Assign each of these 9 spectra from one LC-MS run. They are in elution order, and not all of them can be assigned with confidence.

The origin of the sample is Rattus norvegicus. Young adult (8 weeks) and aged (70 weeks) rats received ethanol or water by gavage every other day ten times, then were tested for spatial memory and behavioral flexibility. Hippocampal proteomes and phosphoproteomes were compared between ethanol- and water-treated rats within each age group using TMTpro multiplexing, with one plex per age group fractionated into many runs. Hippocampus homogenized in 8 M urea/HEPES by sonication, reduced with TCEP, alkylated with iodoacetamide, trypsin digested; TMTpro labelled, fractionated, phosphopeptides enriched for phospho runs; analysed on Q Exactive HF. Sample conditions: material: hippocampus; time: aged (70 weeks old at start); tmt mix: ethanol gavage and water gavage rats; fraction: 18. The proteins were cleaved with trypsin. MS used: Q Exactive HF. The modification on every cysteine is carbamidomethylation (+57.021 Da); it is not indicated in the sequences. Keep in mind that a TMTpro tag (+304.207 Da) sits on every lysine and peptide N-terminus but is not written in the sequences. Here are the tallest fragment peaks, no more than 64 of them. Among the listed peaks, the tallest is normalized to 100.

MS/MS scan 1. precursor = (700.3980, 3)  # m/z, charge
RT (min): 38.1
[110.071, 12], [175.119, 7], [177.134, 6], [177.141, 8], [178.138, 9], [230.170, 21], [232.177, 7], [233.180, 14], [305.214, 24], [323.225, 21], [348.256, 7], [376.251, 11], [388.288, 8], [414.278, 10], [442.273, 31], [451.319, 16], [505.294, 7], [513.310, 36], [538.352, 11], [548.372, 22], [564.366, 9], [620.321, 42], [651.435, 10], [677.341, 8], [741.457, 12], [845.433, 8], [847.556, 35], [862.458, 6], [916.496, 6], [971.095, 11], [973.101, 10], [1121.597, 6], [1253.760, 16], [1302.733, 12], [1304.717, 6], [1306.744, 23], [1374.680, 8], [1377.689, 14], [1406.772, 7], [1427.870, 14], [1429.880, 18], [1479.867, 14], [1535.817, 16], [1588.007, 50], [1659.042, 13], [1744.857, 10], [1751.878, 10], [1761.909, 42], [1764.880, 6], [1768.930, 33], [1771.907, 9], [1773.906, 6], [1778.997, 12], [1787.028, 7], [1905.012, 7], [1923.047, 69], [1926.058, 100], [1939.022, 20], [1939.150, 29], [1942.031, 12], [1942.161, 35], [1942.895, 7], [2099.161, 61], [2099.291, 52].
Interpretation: AEDGPAKEEP(ox)K
Certainty: 40%
Other contenders: none of these (prob. 60%)
Fragment ions: 620.321: b3+, 305.214: tag ion, 451.319: y1+, 1535.817: b9+, 1479.867: y8+, 376.251: b1+, 564.366: y2+, 845.433: b6+, 677.341: b4+, 1406.772: b8+, 505.294: b2+, 348.256: a1+

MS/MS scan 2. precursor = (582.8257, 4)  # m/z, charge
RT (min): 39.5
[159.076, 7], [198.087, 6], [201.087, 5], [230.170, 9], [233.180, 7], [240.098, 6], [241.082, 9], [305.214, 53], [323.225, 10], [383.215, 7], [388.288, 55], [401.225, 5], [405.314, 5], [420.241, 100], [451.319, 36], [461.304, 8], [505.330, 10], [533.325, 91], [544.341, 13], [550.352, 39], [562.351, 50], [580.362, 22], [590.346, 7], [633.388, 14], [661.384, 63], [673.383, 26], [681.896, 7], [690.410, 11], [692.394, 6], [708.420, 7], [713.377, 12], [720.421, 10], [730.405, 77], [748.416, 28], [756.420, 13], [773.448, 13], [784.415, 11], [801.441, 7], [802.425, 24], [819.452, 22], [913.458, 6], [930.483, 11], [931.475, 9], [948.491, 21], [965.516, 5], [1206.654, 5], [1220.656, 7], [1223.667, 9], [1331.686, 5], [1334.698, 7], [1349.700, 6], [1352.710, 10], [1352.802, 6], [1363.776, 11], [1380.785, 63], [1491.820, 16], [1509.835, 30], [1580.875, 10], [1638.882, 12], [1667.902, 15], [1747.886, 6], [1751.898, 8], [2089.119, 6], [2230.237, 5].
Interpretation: DLQSAEKEEQE(-h2o)K
Certainty: 85%
Other contenders: none of these (prob. 15%)
Mass error: -2.3 ppm
Fragment ions: 420.241: b1+, 533.325: b2+, 730.405: b4-H2O+, 1380.785: b7+, 661.384: b3+, 305.214: tag ion, 562.351: y2+, 451.319: y1+, 1509.835: b8+, 748.416: b4+, 673.383: y3-NH3+, 802.425: b5-NH3+, 819.452: b5+, 948.491: b6+, 1491.820: b8-H2O+, 1667.902: y9+, 633.388: a3+, 544.341: y2-H2O+, 1638.882: b9+, 1363.776: b7-NH3+, 930.483: b6-H2O+, 690.410: y3+, 1580.875: y8+, 505.330: a2+, 720.421: a4+, 931.475: b6-NH3+, 801.441: b5-H2O+, 159.076: int(SA), 681.896: b7-H2O++, 1352.802: a7+, 240.098: int(QE(-h2o)), 201.087: int(AE), 401.225: y4-H2O++

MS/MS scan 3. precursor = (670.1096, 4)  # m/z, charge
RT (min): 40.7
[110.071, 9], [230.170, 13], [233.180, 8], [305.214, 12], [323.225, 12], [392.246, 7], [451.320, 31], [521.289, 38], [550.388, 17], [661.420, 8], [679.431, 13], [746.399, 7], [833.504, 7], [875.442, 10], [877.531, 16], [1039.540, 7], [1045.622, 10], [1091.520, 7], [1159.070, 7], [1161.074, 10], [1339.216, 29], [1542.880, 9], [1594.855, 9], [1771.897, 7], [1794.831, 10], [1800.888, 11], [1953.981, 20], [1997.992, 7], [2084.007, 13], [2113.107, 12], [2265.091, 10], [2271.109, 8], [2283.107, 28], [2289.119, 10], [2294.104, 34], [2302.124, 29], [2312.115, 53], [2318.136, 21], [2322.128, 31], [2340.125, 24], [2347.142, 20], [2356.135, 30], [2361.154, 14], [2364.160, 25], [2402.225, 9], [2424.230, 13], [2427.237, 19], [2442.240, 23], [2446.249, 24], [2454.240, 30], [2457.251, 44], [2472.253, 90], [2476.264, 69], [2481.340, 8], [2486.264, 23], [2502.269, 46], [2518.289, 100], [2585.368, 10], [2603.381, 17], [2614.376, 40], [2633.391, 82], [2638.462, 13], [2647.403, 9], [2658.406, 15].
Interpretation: SEPQESEAKPAPTEVK with a calcium ion in place of two protons (+37.947 Da); the site is not settled
Certainty: 40%
Other contenders: none of these (prob. 60%)
Fragment ions: 521.289: b2+, 451.320: y1+, 1339.216: parent++, 550.388: y2+, 877.531: y5+, 679.431: y3+, 305.214: tag ion, 1800.888: b11+, 875.442: b5+, 1045.622: y7+, 661.420: y3-H2O+, 746.399: b4+, 392.246: b1+

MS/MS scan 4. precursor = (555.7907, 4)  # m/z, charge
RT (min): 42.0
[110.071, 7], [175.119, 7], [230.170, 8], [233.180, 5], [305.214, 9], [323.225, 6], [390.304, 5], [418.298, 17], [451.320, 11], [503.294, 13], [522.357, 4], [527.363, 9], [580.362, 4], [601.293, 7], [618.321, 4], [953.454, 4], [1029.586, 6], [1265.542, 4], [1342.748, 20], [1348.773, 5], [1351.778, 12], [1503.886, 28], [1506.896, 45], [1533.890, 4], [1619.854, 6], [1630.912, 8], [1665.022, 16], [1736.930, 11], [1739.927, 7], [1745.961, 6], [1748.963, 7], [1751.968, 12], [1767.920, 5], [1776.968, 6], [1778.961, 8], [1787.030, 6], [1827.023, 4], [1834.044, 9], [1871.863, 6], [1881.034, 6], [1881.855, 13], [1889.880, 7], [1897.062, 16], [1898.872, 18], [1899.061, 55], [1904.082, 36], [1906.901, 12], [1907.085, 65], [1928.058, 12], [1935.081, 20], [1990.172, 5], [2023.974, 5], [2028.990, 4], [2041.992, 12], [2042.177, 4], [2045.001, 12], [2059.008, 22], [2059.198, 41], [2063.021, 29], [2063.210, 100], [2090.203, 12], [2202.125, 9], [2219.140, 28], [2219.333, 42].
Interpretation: AKEEQELQDIQSR with a calcium ion in place of two protons (+37.947 Da) (unlocalised)
Certainty: 40%
Other contenders: none of these (prob. 60%)
Fragment ions: 503.294: y4+, 305.214: tag ion, 175.119: y1+, 601.293: y5-NH3+, 2028.990: b12-NH3+, 618.321: y5+, 1265.542: y10-H2O+

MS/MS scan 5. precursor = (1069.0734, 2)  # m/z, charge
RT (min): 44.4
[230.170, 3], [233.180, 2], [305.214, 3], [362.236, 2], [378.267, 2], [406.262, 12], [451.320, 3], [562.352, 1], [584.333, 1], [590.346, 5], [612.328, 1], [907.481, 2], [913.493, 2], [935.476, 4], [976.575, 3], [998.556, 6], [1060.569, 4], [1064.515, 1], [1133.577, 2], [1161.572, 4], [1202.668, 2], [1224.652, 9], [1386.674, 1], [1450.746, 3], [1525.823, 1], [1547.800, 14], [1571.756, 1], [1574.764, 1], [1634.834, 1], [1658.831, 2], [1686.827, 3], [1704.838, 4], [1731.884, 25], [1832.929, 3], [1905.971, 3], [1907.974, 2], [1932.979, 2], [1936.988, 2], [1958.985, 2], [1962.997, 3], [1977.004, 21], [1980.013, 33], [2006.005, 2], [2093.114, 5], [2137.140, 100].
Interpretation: TPSPPEPEPAGTAQK, carrying a sodium ion in place of a proton (+21.982 Da) at an undetermined site
Certainty: 90%
Fragment ions: 2137.140: parent+, 1731.884: y14+, 1547.800: y12+, 406.262: b1+, 1224.652: y9+, 590.346: b3+, 1060.569: parent-NH3++, 1161.572: b8+, 1450.746: y11+, 1686.827: b14+, 305.214: tag ion, 451.320: y1+, 976.575: y7+, 378.267: a1+, 1658.831: a14+, 1133.577: a8+, 913.493: b6+, 1634.834: y13+, 562.352: a3+, 1386.674: b11+

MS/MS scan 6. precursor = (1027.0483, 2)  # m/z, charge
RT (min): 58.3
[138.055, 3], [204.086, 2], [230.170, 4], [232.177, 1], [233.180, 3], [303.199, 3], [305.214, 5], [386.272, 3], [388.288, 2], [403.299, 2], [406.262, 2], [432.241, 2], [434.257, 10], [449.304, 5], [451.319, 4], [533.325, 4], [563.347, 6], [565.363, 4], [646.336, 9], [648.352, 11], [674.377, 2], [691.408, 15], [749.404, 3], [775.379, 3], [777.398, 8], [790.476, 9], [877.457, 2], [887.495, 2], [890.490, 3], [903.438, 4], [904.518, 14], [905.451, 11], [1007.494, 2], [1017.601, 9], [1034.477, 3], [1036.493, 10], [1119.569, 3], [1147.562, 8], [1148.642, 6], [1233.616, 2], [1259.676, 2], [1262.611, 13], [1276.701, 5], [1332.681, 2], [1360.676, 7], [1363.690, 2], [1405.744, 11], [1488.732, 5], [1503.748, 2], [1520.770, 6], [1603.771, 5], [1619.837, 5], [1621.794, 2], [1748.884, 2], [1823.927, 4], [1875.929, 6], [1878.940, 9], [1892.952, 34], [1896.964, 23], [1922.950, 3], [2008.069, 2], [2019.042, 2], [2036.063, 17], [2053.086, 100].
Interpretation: unassigned

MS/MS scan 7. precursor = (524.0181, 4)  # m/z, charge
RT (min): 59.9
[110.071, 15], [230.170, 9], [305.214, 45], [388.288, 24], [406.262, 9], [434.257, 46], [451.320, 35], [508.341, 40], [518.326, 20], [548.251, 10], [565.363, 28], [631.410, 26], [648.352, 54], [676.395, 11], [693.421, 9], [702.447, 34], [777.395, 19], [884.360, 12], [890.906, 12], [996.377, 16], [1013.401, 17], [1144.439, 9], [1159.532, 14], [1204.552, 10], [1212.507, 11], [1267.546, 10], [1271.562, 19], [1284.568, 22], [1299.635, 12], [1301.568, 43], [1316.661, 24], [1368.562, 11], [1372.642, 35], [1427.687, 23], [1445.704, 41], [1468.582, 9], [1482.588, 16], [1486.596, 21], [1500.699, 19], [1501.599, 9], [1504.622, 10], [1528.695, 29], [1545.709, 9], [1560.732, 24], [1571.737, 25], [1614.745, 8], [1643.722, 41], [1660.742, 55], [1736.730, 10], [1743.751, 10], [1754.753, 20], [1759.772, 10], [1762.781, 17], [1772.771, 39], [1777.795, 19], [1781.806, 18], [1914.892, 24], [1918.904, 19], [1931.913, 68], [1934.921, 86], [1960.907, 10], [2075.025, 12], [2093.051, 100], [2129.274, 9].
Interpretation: unidentified

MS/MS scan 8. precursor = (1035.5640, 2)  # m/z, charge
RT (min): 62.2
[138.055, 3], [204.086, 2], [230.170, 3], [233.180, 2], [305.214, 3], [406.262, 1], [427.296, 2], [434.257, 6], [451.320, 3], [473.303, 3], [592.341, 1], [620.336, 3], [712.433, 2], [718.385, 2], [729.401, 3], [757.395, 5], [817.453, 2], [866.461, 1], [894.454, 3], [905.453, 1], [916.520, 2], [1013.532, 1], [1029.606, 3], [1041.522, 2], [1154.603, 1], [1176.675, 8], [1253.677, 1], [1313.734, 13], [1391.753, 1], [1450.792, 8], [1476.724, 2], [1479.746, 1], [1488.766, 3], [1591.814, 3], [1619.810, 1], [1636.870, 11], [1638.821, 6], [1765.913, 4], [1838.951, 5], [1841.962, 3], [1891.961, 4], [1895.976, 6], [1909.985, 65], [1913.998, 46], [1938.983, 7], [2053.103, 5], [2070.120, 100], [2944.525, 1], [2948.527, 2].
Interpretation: none found

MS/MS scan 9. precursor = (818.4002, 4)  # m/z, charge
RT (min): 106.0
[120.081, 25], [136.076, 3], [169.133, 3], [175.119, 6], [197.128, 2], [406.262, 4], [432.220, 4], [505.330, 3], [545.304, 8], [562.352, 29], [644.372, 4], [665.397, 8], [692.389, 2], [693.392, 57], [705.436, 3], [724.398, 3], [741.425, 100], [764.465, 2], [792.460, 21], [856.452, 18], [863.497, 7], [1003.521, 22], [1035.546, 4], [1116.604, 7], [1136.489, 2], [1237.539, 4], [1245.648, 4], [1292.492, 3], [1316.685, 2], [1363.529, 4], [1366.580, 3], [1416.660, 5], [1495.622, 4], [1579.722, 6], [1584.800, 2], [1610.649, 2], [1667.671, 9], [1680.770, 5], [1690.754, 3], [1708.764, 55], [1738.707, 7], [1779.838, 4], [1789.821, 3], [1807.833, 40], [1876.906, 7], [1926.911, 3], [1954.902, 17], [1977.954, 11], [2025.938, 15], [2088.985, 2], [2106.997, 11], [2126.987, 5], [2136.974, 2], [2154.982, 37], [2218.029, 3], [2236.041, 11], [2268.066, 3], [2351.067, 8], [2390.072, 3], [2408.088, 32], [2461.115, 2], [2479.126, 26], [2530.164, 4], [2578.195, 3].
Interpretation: TVGMVAGDEETYEVFAELFDPVIQER and a sodium ion in place of a proton (+21.982 Da), position not fixed by the fragments
Certainty: 90%
Fragment ions: 741.425: y6+, 693.392: b4+, 1708.764: b13+, 1807.833: b14+, 2154.982: b17+, 2408.088: y20+, 562.352: b3+, 2479.126: y21+, 120.081: immonium F, 1003.521: y8+, 792.460: b5+, 856.452: y7+, 1954.902: b15+, 2025.938: b16+, 2236.041: y18+, 2106.997: y17+, 2351.067: y19+, 545.304: y4+, 665.397: a4+, 1116.604: y9+, 863.497: b6+, 175.119: y1+, 1579.722: b12+, 2126.987: a17+, 1680.770: a13+, 1416.660: b11+, 644.372: y5+, 1245.648: y10+, 432.220: y3+, 1035.546: b8+, 406.262: b1+, 2530.164: b20+, 1779.838: a14+, 505.330: b2+, 2218.029: y18-H2O+, 724.398: y6-NH3+, 2578.195: y22+, 169.133: int(PV-CO), 2390.072: y20-H2O+, 136.076: immonium Y, 1926.911: a15+, 2268.066: b18+, 1789.821: b14-H2O+, 1690.754: b13-H2O+, 197.128: int(PV), 1316.685: y11+, 2136.974: b17-H2O+, 2461.115: y21-H2O+, 2088.985: y17-H2O+, 764.465: a5+